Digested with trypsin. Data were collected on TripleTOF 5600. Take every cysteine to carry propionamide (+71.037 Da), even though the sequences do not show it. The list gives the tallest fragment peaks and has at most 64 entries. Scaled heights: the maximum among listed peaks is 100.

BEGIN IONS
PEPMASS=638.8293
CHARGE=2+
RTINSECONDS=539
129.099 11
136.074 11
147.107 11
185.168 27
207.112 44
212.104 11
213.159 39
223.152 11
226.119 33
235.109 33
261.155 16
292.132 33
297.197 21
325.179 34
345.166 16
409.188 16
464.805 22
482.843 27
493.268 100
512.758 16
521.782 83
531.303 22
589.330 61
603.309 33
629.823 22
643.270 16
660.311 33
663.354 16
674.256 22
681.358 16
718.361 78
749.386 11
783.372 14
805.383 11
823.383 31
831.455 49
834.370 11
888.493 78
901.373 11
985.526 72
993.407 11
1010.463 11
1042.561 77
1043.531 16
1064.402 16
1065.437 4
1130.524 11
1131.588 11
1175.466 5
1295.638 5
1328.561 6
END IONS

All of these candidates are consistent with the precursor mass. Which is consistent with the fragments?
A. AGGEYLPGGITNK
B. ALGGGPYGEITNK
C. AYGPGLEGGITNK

AYGPGLEGGITNK, labeled C. Matched b and y ions stand at 3 for A, 2 for B and 12 for C.

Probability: 99%
Peaks accounted for: y10++ at 493.27, y11++ at 521.78, y9 at 888.49, y7 at 718.36, y11 at 1042.56, y10 at 985.53, y6 at 589.33, y8 at 831.46, a2 at 207.11, b2 at 235.11, b3 at 292.13, y12++ at 603.31, prec-H2O++ at 629.82, y2 at 261.16, imm Y at 136.07, GPG internal at 212.10